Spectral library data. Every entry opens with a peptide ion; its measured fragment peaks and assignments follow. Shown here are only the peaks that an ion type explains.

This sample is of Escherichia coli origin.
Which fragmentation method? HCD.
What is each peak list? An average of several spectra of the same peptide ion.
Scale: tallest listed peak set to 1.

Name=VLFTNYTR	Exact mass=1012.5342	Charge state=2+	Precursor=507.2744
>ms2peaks
72.081=0.718 [imm. V];74.061=0.036 [imm. T];86.097=1.000 [imm. L/I];87.056=0.041 [imm. N];112.087=0.024 [imm. R-NH3]
120.081=0.373 [imm. F];136.076=0.083 [imm. Y];158.092=0.024 [y1-NH3];175.119=0.154 [y1];185.165=0.793 [a2]
213.160=0.314 [b2];221.128=0.057 [int(FT-CO)];233.165=0.053 [int(LF-CO)];249.123=0.038 [int(FT)];261.159=0.028 [int(LF)]
276.167=0.030 [y2];392.193=0.022 [y6-H2O(2+)];439.230=0.040 [y3];553.273=0.124 [y4];654.320=0.251 [y5]
783.377=0.038 [y6-H2O];801.388=0.515 [y6];914.472=0.054 [y7]
Confidence: very strong

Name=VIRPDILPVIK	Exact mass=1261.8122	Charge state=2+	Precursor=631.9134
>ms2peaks
129.102=0.691 [y1-H2O];130.086=0.394 [y1-NH3];147.113=0.779 [y1];185.165=0.147 [a2];242.186=0.085 [y2-H2O]
260.197=0.555 [y2];369.260=0.105 [b3];404.258=0.132 [b7(2+)];452.783=0.274 [b8(2+)];456.317=0.288 [y4]
581.340=0.245 [b5];694.424=0.303 [b6];807.508=1.000 [b7];975.637=0.348 [a9];1003.630=0.861 [b9]
1088.721=0.213 [a10];1116.714=0.287 [b10]
Confidence: very strong

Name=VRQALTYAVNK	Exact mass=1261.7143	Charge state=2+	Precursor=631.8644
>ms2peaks
129.102=1.000 [y1-H2O];130.086=0.281 [y1-NH3];136.076=0.271 [imm. Y];143.118=0.055 [int(AV-CO)];147.113=0.460 [y1]
171.113=0.044 [int(AV)];214.118=0.060 [int(VN)];239.150=0.120 [b2-NH3];243.145=0.102 [y2-H2O];244.129=0.360 [y2-NH3]
256.177=0.076 [b2];261.155=0.963 [y2];343.198=0.048 [y3-NH3];360.224=0.179 [y3];407.733=0.072 [b7-H2O(2+)]
416.737=0.054 [b7(2+)];431.261=0.099 [y4];443.250=0.045 [b8-H2O(2+)];452.257=0.092 [b8(2+)];568.356=0.109 [b5]
623.352=0.101 [precursor-NH3(2+)];651.394=0.067 [b6-H2O];669.403=0.152 [b6];695.371=0.051 [y6];804.469=0.068 [a7]
832.467=0.225 [b7];875.508=0.156 [a8];903.504=0.622 [b8];974.577=0.337 [a9];1002.571=0.529 [b9]
1116.614=0.197 [b10];1117.607=0.245 [b10+i]
Confidence: very strong

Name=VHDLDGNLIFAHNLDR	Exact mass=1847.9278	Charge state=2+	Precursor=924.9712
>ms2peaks
175.119=0.437 [y1];209.139=0.207 [a2];237.134=1.000 [b2];253.093=0.246 [int(HD)];290.146=0.052 [y2]
334.149=0.091 [b3-H2O];352.161=0.767 [b3];366.177=0.055 [int(HDL)];403.229=0.060 [y3];437.250=0.048 [a4]
465.246=0.119 [b4];481.203=0.162 [int(HDLD)];500.245=0.034 [y4-NH3];517.273=0.192 [y4];580.272=0.245 [b5]
637.299=0.083 [b6];654.331=0.301 [y5];725.367=0.336 [y6];734.307=0.034 [b7-NH3];749.395=0.063 [y13(2+)]
751.335=0.165 [b7];806.909=0.051 [y14(2+)];807.409=0.056 [y14(2+)+i];836.424=0.076 [a8];864.420=0.233 [b8]
866.928=0.080 [y15-NH3(2+)];872.436=0.706 [y7];875.437=0.255 [y15(2+)];916.455=0.108 [precursor-NH3(2+)];977.504=0.128 [b9]
985.521=0.419 [y8];1098.606=0.200 [y9];1124.572=0.054 [b10];1195.614=0.082 [b11];1212.645=0.098 [y10]
1269.671=0.588 [y11];1367.672=0.049 [y12-NH3];1384.697=0.393 [y12];1497.780=0.312 [y13];1595.781=0.088 [y14-NH3]
1612.806=0.558 [y14]
Confidence: very strong